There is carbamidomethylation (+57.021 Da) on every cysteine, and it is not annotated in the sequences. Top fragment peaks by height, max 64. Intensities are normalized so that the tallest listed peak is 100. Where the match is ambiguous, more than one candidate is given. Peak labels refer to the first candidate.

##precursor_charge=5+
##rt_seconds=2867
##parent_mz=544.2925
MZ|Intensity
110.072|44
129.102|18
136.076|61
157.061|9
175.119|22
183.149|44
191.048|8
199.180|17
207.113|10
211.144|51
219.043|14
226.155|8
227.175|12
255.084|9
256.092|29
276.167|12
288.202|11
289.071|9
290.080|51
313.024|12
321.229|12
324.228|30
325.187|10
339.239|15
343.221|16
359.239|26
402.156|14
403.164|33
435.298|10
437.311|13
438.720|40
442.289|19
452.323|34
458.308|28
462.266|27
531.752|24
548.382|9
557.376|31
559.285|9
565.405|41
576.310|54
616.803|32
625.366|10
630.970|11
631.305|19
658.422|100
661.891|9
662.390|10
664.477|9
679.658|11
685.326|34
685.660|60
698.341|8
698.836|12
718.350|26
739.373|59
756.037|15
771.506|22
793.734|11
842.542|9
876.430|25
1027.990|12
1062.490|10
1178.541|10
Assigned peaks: 110.072 = H immonium, 136.076 = Y immonium, 175.119 = y1, 183.149 = int PL-CO, 199.180 = int LI-CO, 211.144 = int PL, 226.155 = b2, 227.175 = int LI, 276.167 = y2, 321.229 = b3-H2O, 324.228 = b6-NH3^2+, 339.239 = b3, 435.298 = b4-NH3, 437.311 = int PLIL, 438.720 = y7^2+, 452.323 = b4, 462.266 = y4, 531.752 = y9^2+, 548.382 = b5-NH3, 559.285 = y5-NH3, 565.405 = b5, 576.310 = y5, 616.803 = y11^2+, 630.970 = y16^3+, 631.305 = y16^3+ iso1, 661.891 = b11^2+, 662.390 = b11^2+ iso1, 664.477 = b6, 685.326 = y17^3+, 685.660 = y17^3+ iso1, 698.341 = y12^2+, 718.350 = y18^3+, 739.373 = y6, 756.037 = y19^3+, 793.734 = y20^3+, 876.430 = y7, 1062.490 = y9
Proposed peptides:
1. KPLILVYMRHAYGLGEHYNSVTR [high, 99%]
Formula: C124H193N35O32S | Precursor error: -0.4 ppm | Intensity explained: 63% | Bonds covered: 15 of 22 | Protein: Deubiquitinase OTUD6B (OTUD6B, Q8N6M0) | Protein's organism: Homo sapiens

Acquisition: The biological material was derived from Homo sapiens. Protease for the digest: trypsin. Fragmentation = HCD.